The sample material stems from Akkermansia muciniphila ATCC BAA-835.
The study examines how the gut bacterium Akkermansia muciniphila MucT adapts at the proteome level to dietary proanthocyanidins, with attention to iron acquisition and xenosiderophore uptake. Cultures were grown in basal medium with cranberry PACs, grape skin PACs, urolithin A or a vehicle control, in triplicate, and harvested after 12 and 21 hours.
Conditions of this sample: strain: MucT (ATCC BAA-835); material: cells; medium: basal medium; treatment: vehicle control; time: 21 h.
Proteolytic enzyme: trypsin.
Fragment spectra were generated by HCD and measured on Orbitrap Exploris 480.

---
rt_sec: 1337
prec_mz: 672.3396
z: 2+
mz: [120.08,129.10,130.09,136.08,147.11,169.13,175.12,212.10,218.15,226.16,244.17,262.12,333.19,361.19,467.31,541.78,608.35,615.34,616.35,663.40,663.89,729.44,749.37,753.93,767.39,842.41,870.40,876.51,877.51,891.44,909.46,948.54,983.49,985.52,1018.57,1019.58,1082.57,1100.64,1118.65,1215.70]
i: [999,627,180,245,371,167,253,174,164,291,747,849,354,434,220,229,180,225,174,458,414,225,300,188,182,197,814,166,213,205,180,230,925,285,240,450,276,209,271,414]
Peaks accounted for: 147.11 = y1 +K; 218.15 = y2 +A; 767.39 = y6; 870.40 = y7 +C; 983.49 = y8 +I; 541.78 = y9(2+) +V; 262.12 = b3 +GGF; 361.19 = b4 +V; 129.10 = y1-18; 130.09 = y1-17; 333.19 = a4; 120.08 = imm(F); 136.08 = imm(Y)
Possible identities:
* GGFVICKEEYAK: very high, 99%
Mods: none; Calculated monoisotopic mass: 1342.6591 Da; Precursor mass error: +4.1 ppm; Protein: Serine hydroxymethyltransferase (glyA, B2UM06); Species: Akkermansia muciniphila; Precursor neutral mass: 1342.665 Da; Order taken from the database: G1-F3, K7-Y10